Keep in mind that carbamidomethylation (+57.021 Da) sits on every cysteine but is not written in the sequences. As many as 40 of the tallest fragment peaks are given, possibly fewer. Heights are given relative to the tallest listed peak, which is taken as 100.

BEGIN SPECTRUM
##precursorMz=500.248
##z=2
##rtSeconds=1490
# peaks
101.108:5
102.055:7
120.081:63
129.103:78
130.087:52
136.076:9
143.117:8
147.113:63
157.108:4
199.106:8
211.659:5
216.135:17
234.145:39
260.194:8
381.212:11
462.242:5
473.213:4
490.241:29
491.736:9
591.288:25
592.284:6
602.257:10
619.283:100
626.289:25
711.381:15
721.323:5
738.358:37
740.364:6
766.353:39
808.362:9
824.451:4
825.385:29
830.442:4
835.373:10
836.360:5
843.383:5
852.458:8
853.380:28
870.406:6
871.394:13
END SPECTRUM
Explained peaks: y1 +K = 147.113 | y2 +S = 234.145 | y3 +F = 381.212 | y7 = 843.383 | b4 = 490.241 | b5 +E = 619.283 | b6 +F = 766.353 | b7 +S = 853.380 | y1-H2O = 129.103 | y1-NH3 = 130.087 | y2-H2O = 216.135 | y7-H2O = 825.385 | b4-NH3 = 473.213 | b5-NH3 = 602.257 | b7-H2O = 835.373 | b7-NH3 = 836.360 | a4 = 462.242 | a5 = 591.288 | a6 = 738.358 | prec-NH3 2+ = 491.736 | immonium K = 101.108 | immonium E = 102.055 | immonium F = 120.081
Possible identities:
1) RFGEEFSK (confidence 0.99)
Modifications: none
Elemental formula: C45H66N12O14
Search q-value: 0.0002
Precursor neutral mass: 998.481 Da
Order not shown by the fragments: F2-E4

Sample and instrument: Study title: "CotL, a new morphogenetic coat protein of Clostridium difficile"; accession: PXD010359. Sample origin: Clostridioides difficile 630. Sample conditions: strain: 630; material: spores; extract: total spore proteins, urea 8 M. For digestion, trypsin was used. Mass spectrometer Q Exactive HF, fragmentation HCD.